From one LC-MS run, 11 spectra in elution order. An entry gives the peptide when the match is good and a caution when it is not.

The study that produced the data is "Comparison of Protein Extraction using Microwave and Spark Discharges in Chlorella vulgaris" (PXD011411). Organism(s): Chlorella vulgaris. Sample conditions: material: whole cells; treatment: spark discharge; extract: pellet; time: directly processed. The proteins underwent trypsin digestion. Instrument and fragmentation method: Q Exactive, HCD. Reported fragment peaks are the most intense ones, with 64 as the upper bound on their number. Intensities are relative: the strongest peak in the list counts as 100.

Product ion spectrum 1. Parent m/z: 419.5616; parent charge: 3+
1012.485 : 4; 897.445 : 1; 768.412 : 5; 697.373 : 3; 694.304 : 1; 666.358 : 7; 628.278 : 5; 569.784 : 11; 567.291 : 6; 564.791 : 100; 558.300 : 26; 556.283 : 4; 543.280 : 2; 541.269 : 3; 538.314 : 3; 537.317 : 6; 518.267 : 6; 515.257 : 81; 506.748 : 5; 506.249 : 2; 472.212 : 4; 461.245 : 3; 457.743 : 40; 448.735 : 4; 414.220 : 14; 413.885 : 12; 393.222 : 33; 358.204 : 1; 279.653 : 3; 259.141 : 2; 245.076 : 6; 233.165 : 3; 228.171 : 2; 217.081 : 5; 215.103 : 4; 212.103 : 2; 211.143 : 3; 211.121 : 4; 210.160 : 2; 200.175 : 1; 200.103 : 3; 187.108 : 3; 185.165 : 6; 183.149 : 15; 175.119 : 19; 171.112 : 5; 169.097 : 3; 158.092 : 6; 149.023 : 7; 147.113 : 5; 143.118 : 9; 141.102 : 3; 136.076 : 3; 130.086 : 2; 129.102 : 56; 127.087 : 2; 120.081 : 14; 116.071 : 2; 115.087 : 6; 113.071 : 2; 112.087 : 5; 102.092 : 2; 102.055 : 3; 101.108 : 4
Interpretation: KVDEARPNATR
Estimated probability: 0.99
Other possibilities: none in contention
Chemical formula: C51H89N19O18
Cleavages seen: 8 of 10
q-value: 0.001
Organism: Chlorella vulgaris
Fragment assignments: 564.791 (y10^2), 515.257 (y9^2), 457.743 (y8^2), 393.222 (y7^2), 558.300 (y5), 175.119 (y1), 414.220 (precursor-NH3^3 13C), 413.885 (precursor-NH3^3), 158.092 (y1-NH3), 245.076 (int. DE), 768.412 (y7-NH3), 217.081 (int. DE-CO), 112.087 (immonium R-NH3), 506.748 (y9-NH3^2), 1012.485 (y9-NH3), 448.735 (y8-H2O^2), 556.283 (y10-NH3^2), 472.212 (int. DEAR), 101.108 (a1), 215.103 (int. VD), 211.143 (b2-NH3), 102.055 (immonium E), 461.245 (y4), 279.653 (y5^2), 541.269 (y5-NH3), 187.108 (int. VD-CO), 697.373 (y6-NH3), 543.280 (b5), 506.249 (y9-H2O^2), 259.141 (y2-NH3), 210.160 (b2-H2O), 228.171 (b2), 212.103 (int. PN), 200.175 (a2), 897.445 (y8-NH3)

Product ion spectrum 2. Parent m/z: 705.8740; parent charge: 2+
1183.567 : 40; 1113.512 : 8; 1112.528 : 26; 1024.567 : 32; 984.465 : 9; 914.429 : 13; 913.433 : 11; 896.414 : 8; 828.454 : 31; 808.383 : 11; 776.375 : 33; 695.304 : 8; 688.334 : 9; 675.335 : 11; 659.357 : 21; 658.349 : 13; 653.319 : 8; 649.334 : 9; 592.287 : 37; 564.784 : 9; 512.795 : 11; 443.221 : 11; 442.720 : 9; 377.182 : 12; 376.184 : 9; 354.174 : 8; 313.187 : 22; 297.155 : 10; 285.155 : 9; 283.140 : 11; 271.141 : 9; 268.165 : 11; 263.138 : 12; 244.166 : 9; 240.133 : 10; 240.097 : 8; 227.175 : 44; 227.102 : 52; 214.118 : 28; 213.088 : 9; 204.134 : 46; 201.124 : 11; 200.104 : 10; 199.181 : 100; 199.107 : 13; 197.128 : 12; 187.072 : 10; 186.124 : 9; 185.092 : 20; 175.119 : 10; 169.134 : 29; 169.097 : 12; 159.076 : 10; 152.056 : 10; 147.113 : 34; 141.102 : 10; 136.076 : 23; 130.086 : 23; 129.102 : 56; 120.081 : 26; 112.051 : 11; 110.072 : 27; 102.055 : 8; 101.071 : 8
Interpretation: IIAGAAHTGEIGDGK as its M+1 isotope
Estimated probability: 0.99
Other possibilities: none in contention
Chemical formula: C60H100N18O21
Cleavages seen: 9 of 14
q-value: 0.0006
Organism: Chlorella vulgaris
Fragment assignments: 199.181 (a2), 129.102 (y1-H2O), 204.134 (y2), 227.175 (b2), 1183.567 (y13), 592.287 (y13^2), 147.113 (y1), 776.375 (y8), 110.072 (immonium H), 1112.528 (y12), 130.086 (y1-NH3), 313.187 (int. IAGA), 914.429 (y9 13C), 675.335 (y7), 913.433 (y9), 200.104 (int. AGA), 186.124 (y2-H2O), 376.184 (y4), 984.465 (y10), 271.141 (int. AGAA), 102.055 (immonium E), 896.414 (y9-NH3)

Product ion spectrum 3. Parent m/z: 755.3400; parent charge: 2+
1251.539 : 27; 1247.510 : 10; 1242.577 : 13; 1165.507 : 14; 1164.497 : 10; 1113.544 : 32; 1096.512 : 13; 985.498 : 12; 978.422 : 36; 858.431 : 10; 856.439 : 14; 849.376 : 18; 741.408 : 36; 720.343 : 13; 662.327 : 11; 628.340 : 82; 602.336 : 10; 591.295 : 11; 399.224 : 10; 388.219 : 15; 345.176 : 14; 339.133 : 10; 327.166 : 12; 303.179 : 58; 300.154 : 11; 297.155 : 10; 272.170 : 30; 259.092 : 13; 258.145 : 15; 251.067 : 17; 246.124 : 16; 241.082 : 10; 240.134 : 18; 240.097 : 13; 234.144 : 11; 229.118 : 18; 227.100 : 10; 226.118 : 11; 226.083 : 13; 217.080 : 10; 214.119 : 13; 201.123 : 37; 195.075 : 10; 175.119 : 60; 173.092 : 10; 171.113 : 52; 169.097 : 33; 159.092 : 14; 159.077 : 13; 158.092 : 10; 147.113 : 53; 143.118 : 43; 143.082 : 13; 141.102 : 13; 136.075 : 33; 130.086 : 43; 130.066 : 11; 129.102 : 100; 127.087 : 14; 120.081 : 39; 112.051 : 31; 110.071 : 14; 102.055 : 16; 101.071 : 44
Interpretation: SGLSWEEEEVESK as its M+1 isotope
Estimated probability: 0.99
Other possibilities: none in contention
Chemical formula: C64H97N15O27
Cleavages seen: 8 of 12
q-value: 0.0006
Organism: Chlorella vulgaris
Fragment assignments: 129.102 (y1-H2O), 147.113 (y1), 130.086 (y1-NH3), 978.422 (y8), 1251.539 (y10), 240.134 (b3-H2O), 849.376 (y7), 102.055 (immonium E), 258.145 (b3), 1165.507 (y9 13C), 159.092 (immonium W), 345.176 (b4), 720.343 (y6), 327.166 (b4-H2O), 591.295 (y5), 234.144 (y2), 1164.497 (y9)

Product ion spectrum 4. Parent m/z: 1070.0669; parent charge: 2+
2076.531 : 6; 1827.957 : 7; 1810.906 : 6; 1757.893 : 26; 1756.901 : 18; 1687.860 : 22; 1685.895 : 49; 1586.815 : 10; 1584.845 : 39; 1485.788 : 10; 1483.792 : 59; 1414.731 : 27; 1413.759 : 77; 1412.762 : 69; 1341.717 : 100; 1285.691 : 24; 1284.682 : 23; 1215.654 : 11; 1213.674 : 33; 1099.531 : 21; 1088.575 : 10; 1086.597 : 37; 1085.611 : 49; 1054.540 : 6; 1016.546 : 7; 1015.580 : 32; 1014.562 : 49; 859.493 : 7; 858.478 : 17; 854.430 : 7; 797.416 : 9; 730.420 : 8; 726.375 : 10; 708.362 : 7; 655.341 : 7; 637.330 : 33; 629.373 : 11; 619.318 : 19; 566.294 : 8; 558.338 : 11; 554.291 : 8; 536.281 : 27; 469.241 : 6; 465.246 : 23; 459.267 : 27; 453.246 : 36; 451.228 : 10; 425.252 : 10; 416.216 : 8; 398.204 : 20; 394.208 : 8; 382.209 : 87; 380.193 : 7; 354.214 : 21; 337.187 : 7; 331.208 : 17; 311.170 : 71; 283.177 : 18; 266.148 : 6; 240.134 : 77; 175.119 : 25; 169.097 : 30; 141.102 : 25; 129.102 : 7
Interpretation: APAAAATTAAGAQAGVQTAVQGVR as its M+1 isotope
Estimated probability: 0.99
Other possibilities: none in contention
Chemical formula: C89H152N30O31
Cleavages seen: 20 of 23
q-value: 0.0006
Organism: Chlorella vulgaris
Fragment assignments: 1341.717 (y14), 382.209 (b5), 1413.759 (y15 13C), 240.134 (b3), 311.170 (b4), 1412.762 (y15), 1483.792 (y16), 1014.562 (y10), 1085.611 (y11), 1685.895 (y18), 1584.845 (y17), 453.246 (b6), 637.330 (b8-H2O), 1213.674 (y12), 169.097 (b2), 459.267 (y4), 536.281 (b7-H2O), 1757.893 (y19 13C), 141.102 (a2), 175.119 (y1), 1285.691 (y13 13C), 1284.682 (y13), 354.214 (a5), 1756.901 (y19), 283.177 (a4), 858.478 (y8), 331.208 (y3), 629.373 (y6), 558.338 (y5), 425.252 (a6), 726.375 (b9), 797.416 (b10), 554.291 (b7), 730.420 (y7), 655.341 (b8), 708.362 (b9-H2O), 1827.957 (y20), 854.430 (b11)

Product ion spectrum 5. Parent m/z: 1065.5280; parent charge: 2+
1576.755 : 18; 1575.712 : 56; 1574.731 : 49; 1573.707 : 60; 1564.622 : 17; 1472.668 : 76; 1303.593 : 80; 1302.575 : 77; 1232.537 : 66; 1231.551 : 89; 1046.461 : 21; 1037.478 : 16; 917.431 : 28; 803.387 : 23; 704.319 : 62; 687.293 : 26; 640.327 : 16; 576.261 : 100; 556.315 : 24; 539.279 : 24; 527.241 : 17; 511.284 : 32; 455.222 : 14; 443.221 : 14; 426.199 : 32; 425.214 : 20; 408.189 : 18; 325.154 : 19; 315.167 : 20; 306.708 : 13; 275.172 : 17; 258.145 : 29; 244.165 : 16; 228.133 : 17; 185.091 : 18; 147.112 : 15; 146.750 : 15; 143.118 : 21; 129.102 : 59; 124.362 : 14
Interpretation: AGISNLTGLAGQENVQGEDQK as its M+1 isotope
Estimated probability: 0.85
Other possibilities: AGISNLTGLAGQ(deam)ENVQGEDQK (0.10)
Chemical formula: C87H145N27O35
Cleavages seen: 12 of 20
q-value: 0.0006
Organism: Chlorella vulgaris
Fragment assignments for the leading candidate: 576.261 (y5), 1231.551 (y11), 1302.575 (y12), 1472.668 (y14), 704.319 (y6), 129.102 (y1-H2O), 426.199 (b5-NH3), 258.145 (y2-NH3), 917.431 (y8), 687.293 (y6-NH3), 539.279 (b6-NH3), 556.315 (b6), 803.387 (y7), 1046.461 (y9), 315.167 (int. ISN), 425.214 (b5-H2O), 275.172 (y2), 228.133 (int. NL), 640.327 (b7-NH3), 147.112 (y1), 443.221 (b5)

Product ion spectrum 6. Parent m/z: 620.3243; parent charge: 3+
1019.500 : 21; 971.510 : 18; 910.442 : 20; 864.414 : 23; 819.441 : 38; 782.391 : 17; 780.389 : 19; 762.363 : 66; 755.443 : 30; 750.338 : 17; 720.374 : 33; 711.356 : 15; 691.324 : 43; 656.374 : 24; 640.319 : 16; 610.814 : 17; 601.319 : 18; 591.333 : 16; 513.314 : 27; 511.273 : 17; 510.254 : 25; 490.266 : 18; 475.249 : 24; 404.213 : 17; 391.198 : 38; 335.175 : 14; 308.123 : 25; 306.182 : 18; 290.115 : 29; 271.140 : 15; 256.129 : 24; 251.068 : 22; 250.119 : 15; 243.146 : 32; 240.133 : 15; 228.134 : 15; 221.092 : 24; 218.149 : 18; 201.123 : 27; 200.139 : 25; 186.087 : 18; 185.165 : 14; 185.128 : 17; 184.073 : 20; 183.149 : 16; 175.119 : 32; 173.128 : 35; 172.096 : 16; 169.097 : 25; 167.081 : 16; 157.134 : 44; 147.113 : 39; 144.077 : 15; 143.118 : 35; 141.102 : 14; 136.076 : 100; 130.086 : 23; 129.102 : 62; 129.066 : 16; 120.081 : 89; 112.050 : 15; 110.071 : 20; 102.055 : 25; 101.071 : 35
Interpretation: ALPASPLGTSSIASEAGEAK as its M+2 isotope
Estimated probability: 0.90
Other possibilities: none in contention
Chemical formula: C79H133N21O30
Cleavages seen: 7 of 19
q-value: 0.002
Organism: Chlorella vulgaris
Fragment assignments: 762.363 (y8), 129.102 (y1-H2O), 157.134 (a2), 691.324 (y7), 147.113 (y1), 201.123 (y2-NH3), 102.055 (immonium E), 200.139 (y2-H2O), 475.249 (y5), 130.086 (y1-NH3), 218.149 (y2), 185.128 (b2), 404.213 (y4)

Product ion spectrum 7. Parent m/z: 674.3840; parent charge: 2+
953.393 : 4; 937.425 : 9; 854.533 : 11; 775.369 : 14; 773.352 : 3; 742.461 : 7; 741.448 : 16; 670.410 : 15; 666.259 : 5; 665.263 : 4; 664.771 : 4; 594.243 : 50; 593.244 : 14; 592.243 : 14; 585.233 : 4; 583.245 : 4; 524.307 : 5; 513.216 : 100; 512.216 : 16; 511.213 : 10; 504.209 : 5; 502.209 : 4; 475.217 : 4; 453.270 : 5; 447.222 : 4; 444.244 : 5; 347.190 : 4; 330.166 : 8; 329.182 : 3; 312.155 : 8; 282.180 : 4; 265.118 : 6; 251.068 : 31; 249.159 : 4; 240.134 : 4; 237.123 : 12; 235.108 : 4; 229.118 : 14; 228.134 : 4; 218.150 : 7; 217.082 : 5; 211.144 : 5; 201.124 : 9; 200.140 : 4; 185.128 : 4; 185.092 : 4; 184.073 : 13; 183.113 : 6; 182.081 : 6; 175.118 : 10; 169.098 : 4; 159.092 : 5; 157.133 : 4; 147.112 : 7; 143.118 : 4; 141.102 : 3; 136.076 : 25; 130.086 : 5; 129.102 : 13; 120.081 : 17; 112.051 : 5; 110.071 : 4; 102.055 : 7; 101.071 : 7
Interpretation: LDTYIAPLLEAK as its M+1 isotope
Estimated probability: 0.99
Other possibilities: none in contention
Chemical formula: C63H103N13O19
Cleavages seen: 8 of 11
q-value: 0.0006
Organism: Chlorella vulgaris
Fragment assignments: 136.076 (immonium Y), 741.448 (y7), 670.410 (y6), 229.118 (b2), 129.102 (y1-H2O), 854.533 (y8), 201.124 (a2), 330.166 (b3), 312.155 (b3-H2O), 102.055 (immonium E), 218.150 (y2), 147.112 (y1), 524.307 (int. PLLEA), 453.270 (int. PLLE), 130.086 (y1-NH3), 347.190 (y3), 282.180 (int. IAP), 200.140 (y2-H2O), 475.217 (b4-H2O), 329.182 (y3-H2O)

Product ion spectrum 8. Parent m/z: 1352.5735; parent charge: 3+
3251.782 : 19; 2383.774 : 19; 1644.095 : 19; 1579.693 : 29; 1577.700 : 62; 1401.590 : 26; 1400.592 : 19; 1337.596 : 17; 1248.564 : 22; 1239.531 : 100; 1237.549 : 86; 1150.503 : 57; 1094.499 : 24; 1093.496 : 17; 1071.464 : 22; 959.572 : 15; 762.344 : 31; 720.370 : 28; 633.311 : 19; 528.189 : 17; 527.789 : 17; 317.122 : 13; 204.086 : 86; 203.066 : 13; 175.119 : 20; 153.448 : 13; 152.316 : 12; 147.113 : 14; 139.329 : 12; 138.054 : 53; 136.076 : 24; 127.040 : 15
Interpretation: SDGQYFSVQHVSLEPAEDDM(ox)EDSAYSGPAYEELDEK as its M+2 isotope
Estimated probability: 0.60
Other possibilities: none in contention
Fragment assignments: 1237.549 (y11), 1577.700 (b14), 1150.503 (y10), 762.344 (y6), 136.076 (immonium Y), 1094.499 (y9 13C), 1248.564 (b11), 1400.592 (b25-NH3^2), 633.311 (y5), 1093.496 (y9), 528.189 (int. PAEDD), 147.113 (y1), 203.066 (b2)

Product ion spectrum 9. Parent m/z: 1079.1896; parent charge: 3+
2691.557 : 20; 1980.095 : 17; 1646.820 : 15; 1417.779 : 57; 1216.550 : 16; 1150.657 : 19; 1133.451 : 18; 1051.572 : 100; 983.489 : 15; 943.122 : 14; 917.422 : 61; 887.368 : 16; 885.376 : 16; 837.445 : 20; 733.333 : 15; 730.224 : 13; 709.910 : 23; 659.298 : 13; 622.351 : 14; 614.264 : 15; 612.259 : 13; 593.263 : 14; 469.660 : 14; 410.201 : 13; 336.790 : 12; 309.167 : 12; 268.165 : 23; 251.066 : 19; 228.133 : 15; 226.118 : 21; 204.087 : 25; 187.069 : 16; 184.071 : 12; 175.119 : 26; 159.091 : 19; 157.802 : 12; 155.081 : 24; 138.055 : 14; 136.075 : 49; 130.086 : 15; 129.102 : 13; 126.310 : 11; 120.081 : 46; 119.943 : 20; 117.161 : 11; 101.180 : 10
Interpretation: QDGDGSPLSM(ox)EAASAGVNNPGLVTLSQAFGSIK as its M+1 isotope
Estimated probability: 0.50
Other possibilities: QDGDGSPLSM(ox)EAASAGVNN(deam)PGLVTLSQAFGSIK (0.05)
Fragment assignments for the leading candidate: 1051.572 (y10), 1417.779 (y14), 120.081 (immonium F), 268.165 (int. PGL), 837.445 (y8), 1150.657 (y11), 1133.451 (b11), 228.133 (int. AGV), 130.086 (y1-NH3), 622.351 (y6), 129.102 (y1-H2O)

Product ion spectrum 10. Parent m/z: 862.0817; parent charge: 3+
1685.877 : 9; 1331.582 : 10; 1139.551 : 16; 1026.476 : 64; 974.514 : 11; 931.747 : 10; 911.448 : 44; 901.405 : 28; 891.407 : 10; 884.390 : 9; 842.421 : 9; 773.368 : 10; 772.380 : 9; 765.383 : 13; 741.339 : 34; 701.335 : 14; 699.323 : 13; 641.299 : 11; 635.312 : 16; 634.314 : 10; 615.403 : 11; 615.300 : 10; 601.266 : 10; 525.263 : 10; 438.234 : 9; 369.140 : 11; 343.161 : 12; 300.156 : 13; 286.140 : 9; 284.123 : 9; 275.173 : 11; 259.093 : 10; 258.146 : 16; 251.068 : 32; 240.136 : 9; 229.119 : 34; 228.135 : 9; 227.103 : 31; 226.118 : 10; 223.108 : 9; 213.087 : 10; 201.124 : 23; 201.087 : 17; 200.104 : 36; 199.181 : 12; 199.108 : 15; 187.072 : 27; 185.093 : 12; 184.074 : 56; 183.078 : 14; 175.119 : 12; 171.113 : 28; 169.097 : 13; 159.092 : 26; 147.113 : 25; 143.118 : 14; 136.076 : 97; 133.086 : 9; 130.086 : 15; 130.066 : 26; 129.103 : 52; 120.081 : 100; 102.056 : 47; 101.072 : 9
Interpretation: AQADLDWTPEFGLIDGLTDSYQK as its M+1 isotope
Estimated probability: 0.99
Other possibilities: none in contention
Chemical formula: C116H171N27O40
Cleavages seen: 11 of 22
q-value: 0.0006
Organism: Chlorella vulgaris
Fragment assignments: 120.081 (immonium F), 136.076 (immonium Y), 1026.476 (y9), 129.103 (y1-H2O), 102.056 (immonium E), 911.448 (y8), 200.104 (b2), 229.119 (int. DL), 741.339 (y6), 227.103 (int. PE), 901.405 (b8), 171.113 (int. GL), 187.072 (int. AD), 159.092 (immonium W), 147.113 (y1), 201.124 (int. DL-CO), 1139.551 (y10), 258.146 (y2-NH3), 130.086 (y1-NH3), 199.108 (int. TP), 143.118 (int. GL-CO), 183.078 (b2-NH3), 300.156 (int. ADL), 369.140 (b4-NH3), 275.173 (y2), 525.263 (y4), 1331.582 (b12), 286.140 (int. IDG), 884.390 (b8-NH3), 438.234 (y3), 101.072 (immonium Q)

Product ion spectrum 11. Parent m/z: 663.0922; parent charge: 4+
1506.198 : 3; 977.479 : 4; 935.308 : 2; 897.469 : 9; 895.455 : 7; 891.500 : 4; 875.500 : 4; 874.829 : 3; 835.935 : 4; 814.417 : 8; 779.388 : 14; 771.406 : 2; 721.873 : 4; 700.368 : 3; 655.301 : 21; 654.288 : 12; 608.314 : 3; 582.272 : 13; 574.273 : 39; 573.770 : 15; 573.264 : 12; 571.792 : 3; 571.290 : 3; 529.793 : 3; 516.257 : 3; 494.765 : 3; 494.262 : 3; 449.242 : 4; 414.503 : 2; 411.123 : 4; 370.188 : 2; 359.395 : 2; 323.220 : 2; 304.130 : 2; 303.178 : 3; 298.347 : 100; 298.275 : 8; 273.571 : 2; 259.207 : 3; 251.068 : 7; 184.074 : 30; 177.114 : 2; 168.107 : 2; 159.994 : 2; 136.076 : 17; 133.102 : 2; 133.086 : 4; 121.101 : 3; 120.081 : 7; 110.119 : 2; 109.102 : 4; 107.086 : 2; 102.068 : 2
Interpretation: RPDFIANYIDNLIDWNRVEQR as its M+2 isotope
Estimated probability: 0.90
Other possibilities: none in contention
Chemical formula: C118H179N35O35
Cleavages seen: 9 of 20
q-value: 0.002
Organism: Chlorella vulgaris
Fragment assignments: 136.076 (immonium Y), 779.388 (y12^2), 814.417 (b7), 120.081 (immonium F), 835.935 (y13^2), 977.479 (b8), 721.873 (y11^2), 516.257 (b4), 494.765 (y7^2 13C), 494.262 (y7^2), 700.368 (b6), 303.178 (y2), 608.314 (y9^2)